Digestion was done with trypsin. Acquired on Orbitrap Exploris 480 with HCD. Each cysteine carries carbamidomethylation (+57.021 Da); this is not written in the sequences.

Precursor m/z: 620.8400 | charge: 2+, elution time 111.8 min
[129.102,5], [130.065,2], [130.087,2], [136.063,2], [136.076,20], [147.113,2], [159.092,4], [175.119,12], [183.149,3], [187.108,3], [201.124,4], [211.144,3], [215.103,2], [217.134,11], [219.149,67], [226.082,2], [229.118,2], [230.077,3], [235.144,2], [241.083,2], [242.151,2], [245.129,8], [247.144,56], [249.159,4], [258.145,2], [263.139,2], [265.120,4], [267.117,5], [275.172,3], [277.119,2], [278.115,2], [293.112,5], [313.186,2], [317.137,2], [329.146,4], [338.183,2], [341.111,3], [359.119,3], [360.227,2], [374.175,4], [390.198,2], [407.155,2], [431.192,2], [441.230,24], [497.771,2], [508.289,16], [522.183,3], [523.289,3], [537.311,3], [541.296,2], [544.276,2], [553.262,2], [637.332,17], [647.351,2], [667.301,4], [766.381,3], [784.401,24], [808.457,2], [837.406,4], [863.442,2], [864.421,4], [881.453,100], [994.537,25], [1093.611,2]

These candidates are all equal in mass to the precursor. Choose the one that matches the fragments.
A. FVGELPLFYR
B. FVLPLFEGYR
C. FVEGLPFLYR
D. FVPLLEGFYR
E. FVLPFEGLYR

Best fit: E
Matching the b and y ions to the spectrum gives 7 for A, 10 for B, 7 for C, 7 for D and 12 for E.

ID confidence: very high, 99%
Ion assignments:
- 136.076: immonium Y
- 175.119: y1
- 183.149: int(LP-CO)
- 211.144: int(LP)
- 217.134: int(PF-CO)
- 219.149: a2
- 245.129: int(PF)
- 247.144: b2
- 277.119: int(FE)
- 338.183: y2
- 360.227: b3
- 431.192: int(PFEG)
- 441.230: y7(2+)
- 497.771: y8(2+)
- 508.289: y4
- 544.276: int(PFEGL)
- 637.332: y5
- 784.401: y6
- 863.442: y7-H2O
- 864.421: y7-NH3
- 881.453: y7
- 994.537: y8
- 1093.611: y9